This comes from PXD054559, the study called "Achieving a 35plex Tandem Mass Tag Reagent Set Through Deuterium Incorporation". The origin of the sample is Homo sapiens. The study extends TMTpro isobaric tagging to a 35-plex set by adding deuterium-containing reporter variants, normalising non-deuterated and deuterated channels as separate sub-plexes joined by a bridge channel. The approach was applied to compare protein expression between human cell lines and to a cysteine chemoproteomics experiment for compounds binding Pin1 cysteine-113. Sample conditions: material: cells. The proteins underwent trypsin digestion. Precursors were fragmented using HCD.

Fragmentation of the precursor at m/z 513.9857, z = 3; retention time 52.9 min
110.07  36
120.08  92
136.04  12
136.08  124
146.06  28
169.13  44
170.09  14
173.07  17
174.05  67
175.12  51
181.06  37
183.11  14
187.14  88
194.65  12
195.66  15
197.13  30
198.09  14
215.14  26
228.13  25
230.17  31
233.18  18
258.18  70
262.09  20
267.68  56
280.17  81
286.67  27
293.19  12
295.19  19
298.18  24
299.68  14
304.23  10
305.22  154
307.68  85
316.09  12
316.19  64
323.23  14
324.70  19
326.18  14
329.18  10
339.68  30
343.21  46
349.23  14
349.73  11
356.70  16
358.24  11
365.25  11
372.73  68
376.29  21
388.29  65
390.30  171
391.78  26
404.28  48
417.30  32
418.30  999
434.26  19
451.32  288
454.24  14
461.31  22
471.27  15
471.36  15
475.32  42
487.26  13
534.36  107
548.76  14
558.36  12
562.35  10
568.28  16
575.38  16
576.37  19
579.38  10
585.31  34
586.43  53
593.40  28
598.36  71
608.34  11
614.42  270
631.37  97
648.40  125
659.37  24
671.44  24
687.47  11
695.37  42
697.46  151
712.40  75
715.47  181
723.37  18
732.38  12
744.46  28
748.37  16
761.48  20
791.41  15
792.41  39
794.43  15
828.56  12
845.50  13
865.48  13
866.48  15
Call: (+304.21)-IPVTLNM(+15.99)K(+304.21) (very strong)
Precursor mass error: +0.1 ppm | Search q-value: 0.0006 | Source protein: Acyl-protein thioesterase 2 (LYPLA2, O95372) | Position in protein: 62-69 | Residues the ladder does not order: P2-V3
Peak identities: 169.13 internal PV-CO, 187.14 internal TL-CO, 197.13 internal PV, 215.14 internal TL, 228.13 internal LN, 262.09 internal NM(+15.99), 267.68 y2-CH4SO++, 280.17 internal PVT-H2O, 298.18 internal PVT, 299.68 y2++, 305.22 tag ion, 324.70 y3-CH4SO++, 329.18 internal TLN, 356.70 y3++, 390.30 a1, 418.30 b1, 451.32 y1, 534.36 y2-CH4SO, 586.43 a3, 598.36 y2, 614.42 b3, 648.40 y3-CH4SO, 687.47 a4, 695.37 y3-NH3, 697.46 b4-H2O, 712.40 y3, 715.47 b4, 761.48 y4-CH4SO, 828.56 b5